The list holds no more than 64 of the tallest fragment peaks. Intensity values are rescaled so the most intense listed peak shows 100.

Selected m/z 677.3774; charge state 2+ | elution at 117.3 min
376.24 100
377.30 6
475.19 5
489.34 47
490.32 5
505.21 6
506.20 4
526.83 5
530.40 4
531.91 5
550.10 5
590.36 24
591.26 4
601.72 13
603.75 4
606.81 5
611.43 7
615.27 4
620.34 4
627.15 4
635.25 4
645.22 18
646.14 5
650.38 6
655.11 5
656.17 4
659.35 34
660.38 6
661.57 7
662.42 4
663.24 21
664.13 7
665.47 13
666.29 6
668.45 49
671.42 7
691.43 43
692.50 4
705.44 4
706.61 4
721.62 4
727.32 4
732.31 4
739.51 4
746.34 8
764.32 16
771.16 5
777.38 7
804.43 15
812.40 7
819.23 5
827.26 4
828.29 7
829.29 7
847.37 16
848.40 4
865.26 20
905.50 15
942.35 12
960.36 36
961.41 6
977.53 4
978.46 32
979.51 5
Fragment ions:
376.24  y1
377.30  y1 isotope
489.34  y2
490.32  y2 isotope
550.10  b5
590.36  y3
591.26  y3 isotope
635.25  a6
645.22  b6-H2O
646.14  b6-H2O isotope
663.24  b6
664.13  b6 isotope
668.45  p-H2O++
691.43  y4
692.50  y4 isotope
746.34  b7-H2O
764.32  b7
804.43  y5
847.37  b8-H2O
848.40  b8-H2O isotope
865.26  b8
905.50  y6
960.36  b9-H2O
961.41  b9-H2O isotope
978.46  b9
979.51  b9 isotope
Best hit: DGEFTLTTLK(+229.16)
Estimated confidence: 99%
Elemental formula: C58[13C]4H101N12[15N]O20
Theoretical neutral mass: 1352.7390 Da
Mass error: +0.9 ppm
Bonds covered: 6 of 9
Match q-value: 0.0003
Protein: PALM2-AKAP2 fusion protein (PALM2AKAP2, Q9Y2D5)
Protein's organism: Homo sapiens
Precursor neutral mass: 1352.740 Da
Residues whose order the peaks leave open: D1-F4

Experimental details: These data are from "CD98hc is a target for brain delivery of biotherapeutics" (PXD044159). Source organism: Homo sapiens. Proteolysis was carried out with trypsin. Spectra from Orbitrap Fusion, fragmentation method CID. MS2 resolution: low (0.5 m/z tolerance).